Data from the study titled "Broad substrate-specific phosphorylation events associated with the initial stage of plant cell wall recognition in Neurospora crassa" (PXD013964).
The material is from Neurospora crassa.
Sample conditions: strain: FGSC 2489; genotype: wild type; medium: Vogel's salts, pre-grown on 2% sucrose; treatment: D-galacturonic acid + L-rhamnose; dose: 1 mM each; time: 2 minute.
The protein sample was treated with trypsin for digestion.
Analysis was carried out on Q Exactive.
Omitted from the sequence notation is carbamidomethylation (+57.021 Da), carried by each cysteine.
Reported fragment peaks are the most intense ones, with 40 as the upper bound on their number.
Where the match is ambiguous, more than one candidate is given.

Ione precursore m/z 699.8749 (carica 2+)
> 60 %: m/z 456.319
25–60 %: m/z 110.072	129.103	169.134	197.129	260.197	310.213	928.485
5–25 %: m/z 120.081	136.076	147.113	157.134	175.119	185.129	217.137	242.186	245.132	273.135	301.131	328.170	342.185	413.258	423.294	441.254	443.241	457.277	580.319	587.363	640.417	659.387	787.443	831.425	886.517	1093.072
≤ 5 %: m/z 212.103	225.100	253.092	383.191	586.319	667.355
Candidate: FLDHVQSVANIR, 0.90
Monoisotopic mass: 1397.7415 Da
Error: -4.5 ppm
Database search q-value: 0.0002
Source protein: Indoleamine 2,3-dioxygenase (NCU05752, Q7S4S0)
Location: 322-333
Order not shown by the fragments: F1-H4, S7-I11
Peaks accounted for:
ion	m/z
immonium H	110.072
immonium F	120.081
y1	175.119
y6	659.387
y7	787.443
y8	886.517